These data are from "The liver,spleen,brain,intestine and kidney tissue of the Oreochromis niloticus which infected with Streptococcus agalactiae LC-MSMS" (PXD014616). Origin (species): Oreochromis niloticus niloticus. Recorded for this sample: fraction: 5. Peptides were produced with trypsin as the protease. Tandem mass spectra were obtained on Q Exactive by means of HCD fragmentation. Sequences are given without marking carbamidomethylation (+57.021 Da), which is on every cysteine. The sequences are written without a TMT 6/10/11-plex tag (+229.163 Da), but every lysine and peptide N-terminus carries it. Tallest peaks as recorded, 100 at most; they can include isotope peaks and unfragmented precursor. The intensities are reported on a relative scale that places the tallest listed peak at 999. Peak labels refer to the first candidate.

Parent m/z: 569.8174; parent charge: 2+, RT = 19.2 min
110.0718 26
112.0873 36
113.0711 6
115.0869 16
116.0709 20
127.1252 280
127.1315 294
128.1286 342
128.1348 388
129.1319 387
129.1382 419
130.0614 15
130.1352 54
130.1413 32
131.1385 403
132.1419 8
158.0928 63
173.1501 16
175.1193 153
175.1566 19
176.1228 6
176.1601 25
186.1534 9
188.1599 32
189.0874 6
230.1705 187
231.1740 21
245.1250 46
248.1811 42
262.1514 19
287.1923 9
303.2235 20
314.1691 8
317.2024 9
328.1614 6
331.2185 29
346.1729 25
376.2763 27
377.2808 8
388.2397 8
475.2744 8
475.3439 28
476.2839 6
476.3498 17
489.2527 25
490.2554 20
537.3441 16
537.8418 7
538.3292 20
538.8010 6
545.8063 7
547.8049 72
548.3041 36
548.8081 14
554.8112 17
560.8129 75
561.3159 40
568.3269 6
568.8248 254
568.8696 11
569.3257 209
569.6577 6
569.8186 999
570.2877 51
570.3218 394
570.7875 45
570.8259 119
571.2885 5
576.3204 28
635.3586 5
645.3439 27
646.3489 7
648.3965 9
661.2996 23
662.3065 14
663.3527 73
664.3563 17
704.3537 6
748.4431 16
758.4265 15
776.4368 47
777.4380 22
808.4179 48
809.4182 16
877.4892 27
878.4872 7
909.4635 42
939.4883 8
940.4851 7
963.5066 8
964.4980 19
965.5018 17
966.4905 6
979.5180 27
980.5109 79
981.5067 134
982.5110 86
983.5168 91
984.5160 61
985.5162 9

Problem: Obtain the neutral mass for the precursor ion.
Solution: 1137.620 Da, calculated as (m/z − 1.00728) × 2.

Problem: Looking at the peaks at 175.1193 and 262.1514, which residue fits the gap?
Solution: The gap is 87.0321, which matches serine (S), residue mass 87.0320.

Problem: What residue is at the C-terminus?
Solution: Arginine [R].

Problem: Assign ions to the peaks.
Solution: 175.1193 y1 +R, 262.1514 y2 +S, 476.2839 y4 +LT, 808.4179 y8, 331.2185 b1 +T, 388.2397 b2 +G, 475.2744 b3 +S, 576.3204 b4 +T, 663.3527 b5 +S, 776.4368 b6 +L, 877.4892 b7 +T, 158.0928 y1-NH3, 245.1250 y2-NH3, 346.1729 y3-NH3, 645.3439 b5-H2O, 758.4265 b6-H2O, 303.2235 a1, 635.3586 a5, 748.4431 a6, 560.8129 prec-H2O^2, 569.8186 prec^2, 112.0873 imm. R-NH3, 230.1705 cleaved tag, 127.1252 tag reporter, 127.1315 tag reporter, 128.1286 tag reporter, 128.1348 tag reporter, 129.1319 tag reporter, 129.1382 tag reporter, 130.1352 tag reporter, 130.1413 tag reporter, 131.1385 tag reporter, 132.1419 tag reporter isotope, 176.1228 y1 isotope, 231.1740 cleaved tag isotope, 561.3159 prec-H2O^2 isotope, 570.3218 prec^2 isotope, 570.8259 prec^2 2nd isotope, 646.3489 b5-H2O isotope, 664.3563 b5 isotope, 777.4380 b6 isotope, 809.4182 y8 isotope, 878.4872 b7 isotope

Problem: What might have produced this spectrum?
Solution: TGSTSLTSR, probability 0.99

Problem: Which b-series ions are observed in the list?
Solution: b1, b2, b3, b4, b5, b6 and b7.